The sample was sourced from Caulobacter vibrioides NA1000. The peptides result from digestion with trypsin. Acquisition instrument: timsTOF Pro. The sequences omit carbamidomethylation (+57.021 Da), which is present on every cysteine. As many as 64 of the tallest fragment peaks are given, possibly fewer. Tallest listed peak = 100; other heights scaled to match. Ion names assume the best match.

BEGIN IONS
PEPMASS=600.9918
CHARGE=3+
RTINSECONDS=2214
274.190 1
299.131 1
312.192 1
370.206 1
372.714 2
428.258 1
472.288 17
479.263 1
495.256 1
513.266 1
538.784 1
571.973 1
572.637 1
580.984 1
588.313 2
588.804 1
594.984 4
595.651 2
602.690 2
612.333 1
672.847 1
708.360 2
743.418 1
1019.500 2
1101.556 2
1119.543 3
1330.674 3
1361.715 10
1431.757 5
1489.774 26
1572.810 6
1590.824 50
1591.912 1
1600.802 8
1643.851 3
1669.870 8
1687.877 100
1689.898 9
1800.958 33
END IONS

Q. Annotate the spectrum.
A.
274.190	y2+
472.288	y4+
743.418	y6+
588.313	y10++
1361.715	y12+
1489.774	y14+
1590.824	y15+
1687.877	y16+
312.192	b3+
672.847	y12-NH3++
1572.810	y15-H2O+
1669.870	y16-H2O+
594.984	precursor-H2O+++
1800.958	precursor+
513.266	PTGASV internal

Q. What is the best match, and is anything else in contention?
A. {"LPTGASVVAFDRDPTVR": "99%"}

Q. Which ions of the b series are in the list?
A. b3.

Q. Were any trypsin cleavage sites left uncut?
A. The enzyme failed to cut after R12, giving a count of 1.

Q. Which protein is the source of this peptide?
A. Ribosomal RNA small subunit methyltransferase H (rsmH, B8H0A2), residues 41 to 57.

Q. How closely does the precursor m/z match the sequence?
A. We calculate m/z 600.9916, so the error is +0.3 ppm.